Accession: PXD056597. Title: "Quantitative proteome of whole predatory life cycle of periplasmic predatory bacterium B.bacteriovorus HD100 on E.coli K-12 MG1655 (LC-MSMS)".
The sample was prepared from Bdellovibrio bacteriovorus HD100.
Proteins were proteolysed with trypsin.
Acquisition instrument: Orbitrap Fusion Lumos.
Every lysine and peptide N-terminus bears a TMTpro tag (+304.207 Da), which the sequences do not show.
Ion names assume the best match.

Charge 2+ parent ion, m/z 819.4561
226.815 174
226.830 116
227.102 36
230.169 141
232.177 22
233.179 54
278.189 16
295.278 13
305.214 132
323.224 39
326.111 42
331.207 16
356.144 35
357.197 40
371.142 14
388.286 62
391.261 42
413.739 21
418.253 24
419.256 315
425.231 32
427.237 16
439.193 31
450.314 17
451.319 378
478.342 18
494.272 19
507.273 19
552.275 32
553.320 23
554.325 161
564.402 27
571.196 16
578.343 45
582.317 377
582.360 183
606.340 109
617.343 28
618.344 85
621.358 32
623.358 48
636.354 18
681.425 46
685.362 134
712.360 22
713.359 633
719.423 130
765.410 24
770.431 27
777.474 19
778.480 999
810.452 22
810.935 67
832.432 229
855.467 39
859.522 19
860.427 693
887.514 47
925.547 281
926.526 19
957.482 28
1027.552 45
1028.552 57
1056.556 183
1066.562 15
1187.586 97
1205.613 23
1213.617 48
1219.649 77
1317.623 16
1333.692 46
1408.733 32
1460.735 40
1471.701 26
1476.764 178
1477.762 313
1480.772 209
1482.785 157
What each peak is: y1 +K 451.319, y2 +M 582.360, y3 +V 681.425, y4 +P 778.480, y5 +F 925.547, y7 +YM 1219.649, b1 +N 419.256, b2 +Y 582.317, b3 +M 713.359, b4 +F 860.427, b5 +P 957.482, b6 +V 1056.556, b7 +M 1187.586, a1 391.261, a2 554.325, a3 685.362, a4 832.432, a6 1028.552, precursor-18(2+) 810.452, precursor-17(2+) 810.935, whole tag 305.214
Best hit: NYMFPVMK
Reliability: 0.99
Calculated monoisotopic mass: 1636.8966 Da | Backbone bonds with an ion: 7 of 7 | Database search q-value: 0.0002 | Taxon: Bdellovibrio bacteriovorus